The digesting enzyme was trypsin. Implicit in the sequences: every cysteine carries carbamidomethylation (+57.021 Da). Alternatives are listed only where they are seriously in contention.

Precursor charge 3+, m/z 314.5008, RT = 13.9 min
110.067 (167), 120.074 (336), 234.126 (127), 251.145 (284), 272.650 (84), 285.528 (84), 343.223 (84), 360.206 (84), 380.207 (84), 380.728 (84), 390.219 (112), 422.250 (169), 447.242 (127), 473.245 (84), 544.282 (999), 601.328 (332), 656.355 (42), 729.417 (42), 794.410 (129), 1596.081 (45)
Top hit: FLHPGSQR
Confidence in the match: confident, 99%
Mods: none
Formula: C42H64N14O11
Calculated mass: 940.4879 Da
Backbone bonds with an ion: 4 of 7
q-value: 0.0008
Measured neutral mass: 940.481 Da
Ions assigned:
110.067 167 ?
120.074 336 ?
234.126 127 ?
251.145 284 ?
272.650 84 y5++
285.528 84 ?
343.223 84 ?
360.206 84 ?
380.207 84 b3-H2O
380.728 84 ?
390.219 112 y3
422.250 169 ?
447.242 127 y4
473.245 84 ?
544.282 999 y5
601.328 332 ?
656.355 42 ?
729.417 42 ?
794.410 129 y7
1596.081 45 ?